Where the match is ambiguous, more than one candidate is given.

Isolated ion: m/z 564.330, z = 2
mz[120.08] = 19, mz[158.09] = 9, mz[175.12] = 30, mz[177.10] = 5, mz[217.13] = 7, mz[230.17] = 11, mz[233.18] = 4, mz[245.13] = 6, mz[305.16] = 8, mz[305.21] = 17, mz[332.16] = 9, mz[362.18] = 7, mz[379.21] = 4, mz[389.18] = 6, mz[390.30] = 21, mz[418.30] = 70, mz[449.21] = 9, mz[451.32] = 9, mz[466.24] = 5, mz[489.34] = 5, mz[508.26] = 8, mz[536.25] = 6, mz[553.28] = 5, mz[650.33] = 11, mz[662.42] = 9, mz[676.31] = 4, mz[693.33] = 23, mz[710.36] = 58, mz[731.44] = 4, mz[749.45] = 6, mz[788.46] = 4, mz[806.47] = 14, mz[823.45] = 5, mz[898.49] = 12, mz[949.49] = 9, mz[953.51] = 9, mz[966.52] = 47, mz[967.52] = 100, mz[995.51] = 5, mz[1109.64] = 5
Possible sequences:
  [TMTpro]-LPFSGFR (99%)
Molecular formula: C48[13C]7H83N11[15N]2O12
Explained intensity: 58%
Taxon: Mus musculus
Neutral mass: 1126.645 Da
Stretches of unproven order: P2-F3
Assigned peaks:
120.08,imm(F)
158.09,y1-NH3
175.12,y1
217.13,int PF-CO
245.13,int PF
305.16,y2-NH3
305.21,whole tag
332.16,int PFS
362.18,y3-NH3
379.21,y3
389.18,int PFSG
390.30,a1
418.30,b1
449.21,y4-NH3
466.24,y4
536.25,int PFSGF
662.42,b3
693.33,y6-NH3
710.36,y6
731.44,b4-H2O
749.45,b4
788.46,b5-H2O
806.47,b5

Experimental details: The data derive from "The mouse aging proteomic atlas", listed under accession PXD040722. The sample was obtained from Mus musculus. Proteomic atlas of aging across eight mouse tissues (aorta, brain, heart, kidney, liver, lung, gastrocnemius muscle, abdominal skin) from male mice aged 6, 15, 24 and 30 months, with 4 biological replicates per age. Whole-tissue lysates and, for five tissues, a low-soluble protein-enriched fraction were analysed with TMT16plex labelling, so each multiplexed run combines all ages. Conditions of this sample: strain: C57BL/6J; genotype: wild type; mixed in run: ages 6, 15, 24 and 30 months. Proteins were cut into peptides with trypsin. Spectrometer: Orbitrap Fusion Lumos.